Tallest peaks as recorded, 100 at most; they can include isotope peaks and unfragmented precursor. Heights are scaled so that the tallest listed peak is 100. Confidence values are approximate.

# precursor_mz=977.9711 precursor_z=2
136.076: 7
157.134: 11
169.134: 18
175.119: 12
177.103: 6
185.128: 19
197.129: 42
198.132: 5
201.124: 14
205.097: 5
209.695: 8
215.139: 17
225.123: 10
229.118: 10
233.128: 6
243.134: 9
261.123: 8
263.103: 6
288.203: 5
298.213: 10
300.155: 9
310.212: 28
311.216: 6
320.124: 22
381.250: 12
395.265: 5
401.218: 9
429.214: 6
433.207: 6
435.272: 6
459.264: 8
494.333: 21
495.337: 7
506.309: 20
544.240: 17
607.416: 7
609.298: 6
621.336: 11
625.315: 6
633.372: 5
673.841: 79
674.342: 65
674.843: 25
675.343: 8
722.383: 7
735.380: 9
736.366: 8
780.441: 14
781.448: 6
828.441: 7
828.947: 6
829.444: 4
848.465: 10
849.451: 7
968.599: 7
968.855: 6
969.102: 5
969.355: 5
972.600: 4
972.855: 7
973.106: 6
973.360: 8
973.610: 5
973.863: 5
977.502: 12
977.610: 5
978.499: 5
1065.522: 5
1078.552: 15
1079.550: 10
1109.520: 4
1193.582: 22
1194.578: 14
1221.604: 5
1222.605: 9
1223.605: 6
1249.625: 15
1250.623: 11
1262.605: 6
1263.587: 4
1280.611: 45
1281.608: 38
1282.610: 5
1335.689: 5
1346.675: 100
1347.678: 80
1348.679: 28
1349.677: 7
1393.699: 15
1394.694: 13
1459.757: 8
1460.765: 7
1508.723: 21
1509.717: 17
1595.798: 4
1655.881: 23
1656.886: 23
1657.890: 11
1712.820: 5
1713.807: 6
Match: ELGFDLSDTELNN[Deamidated]AFIR
Certainty: 0.98
Other contenders: none
Error: -2.2 ppm; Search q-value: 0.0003; Taxon: Synechocystis sp.; Neutral mass: 1953.928 Da
Fragment annotation: 175.119 y(1), 288.203 y(2), 435.272 y(3), 506.309 y(4), 621.336 y(5), 735.380 y(6), 848.465 y(7), 1078.552 y(9), 1193.582 y(10), 1280.611 y(11), 1393.699 y(12), 1508.723 y(13), 1712.820 y(15), 243.134 b(2), 300.155 b(3), 1262.605 y(11)-H2O, 1263.587 y(11)-NH3, 225.123 b(2)-H2O, 429.214 b(4)-H2O, 544.240 b(5)-H2O, 215.139 a(2), 320.124 internal-GFD, 433.207 internal-LGFD, 1079.550 y(9)+i, 1194.578 y(10)+i, 1281.608 y(11)+i, 1282.610 y(11)+2i, 1394.694 y(12)+i, 1509.717 y(13)+i

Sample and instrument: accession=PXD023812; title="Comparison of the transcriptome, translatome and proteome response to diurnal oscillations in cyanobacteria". The sample was sourced from Synechocystis sp. PCC 6803 substr. GT-I. Sample conditions: strain: PCC 6803 substrain GT-I; material: cells; medium: BG-11; setting: turbidostat photobioreactor, artificial day-night light regime, 7% CO2. The digesting enzyme was trypsin. Instrument used: Q Exactive HF. Fragmentation used: HCD.